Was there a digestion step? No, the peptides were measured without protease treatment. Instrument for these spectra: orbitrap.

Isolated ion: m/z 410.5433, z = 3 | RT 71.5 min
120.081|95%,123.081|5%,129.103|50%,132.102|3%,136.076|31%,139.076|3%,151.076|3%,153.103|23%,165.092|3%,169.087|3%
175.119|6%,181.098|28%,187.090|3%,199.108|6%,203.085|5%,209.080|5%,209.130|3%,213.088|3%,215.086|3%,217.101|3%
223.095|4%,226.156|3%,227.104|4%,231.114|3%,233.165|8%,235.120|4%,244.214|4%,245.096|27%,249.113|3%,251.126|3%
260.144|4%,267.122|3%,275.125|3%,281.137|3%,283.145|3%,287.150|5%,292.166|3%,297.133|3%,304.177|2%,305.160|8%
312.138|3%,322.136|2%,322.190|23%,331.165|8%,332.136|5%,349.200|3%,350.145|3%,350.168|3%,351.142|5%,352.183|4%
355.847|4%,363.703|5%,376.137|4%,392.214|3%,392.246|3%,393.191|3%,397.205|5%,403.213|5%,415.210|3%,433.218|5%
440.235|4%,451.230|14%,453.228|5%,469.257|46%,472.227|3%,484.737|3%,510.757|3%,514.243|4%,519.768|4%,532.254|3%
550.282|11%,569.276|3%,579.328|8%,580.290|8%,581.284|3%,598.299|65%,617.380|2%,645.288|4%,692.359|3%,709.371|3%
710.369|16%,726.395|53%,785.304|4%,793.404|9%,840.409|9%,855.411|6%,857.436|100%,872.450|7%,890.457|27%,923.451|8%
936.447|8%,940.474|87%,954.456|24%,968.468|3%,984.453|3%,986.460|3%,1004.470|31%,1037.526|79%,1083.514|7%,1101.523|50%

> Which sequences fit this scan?
KPM(ox)MKEFRF, 95%

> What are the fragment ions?
857.436 y6; 120.081 imm(F); 940.474 y7-CH4SO; 1037.526 y8-CH4SO; 598.299 y4; 726.395 y5; 1101.523 y8; 469.257 y3; 1004.470 y7; 245.096 PM(ox) internal; 322.190 y2; 840.409 y6-NH3; 305.160 y2-NH3; 580.290 y4-H2O; 1083.514 y8-H2O; 363.703 y5^2+; 433.218 EFR internal; 440.235 b4-CH4SO; 260.144 MK internal; 376.137 PM(ox)M internal; 217.101 PM(ox)-CO internal; 209.130 b2-NH3; 709.371 y5-NH3; 986.460 y7-H2O; 415.210 EFR-H2O internal; 226.156 b2; 304.177 y2-H2O

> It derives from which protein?
BOS complex subunit NOMO1 (NOMO1, Q15155), residues 927 to 935 (other genes whose proteins hold it: 2).

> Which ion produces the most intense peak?
m/z 857.436: y6, the last 6 residues (MKEFRF), charge 1+.

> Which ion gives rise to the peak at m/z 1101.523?
Ion: y8. m/z: 1101.523. Corresponds to the last 8 residues (PMMKEFRF), charge 1+.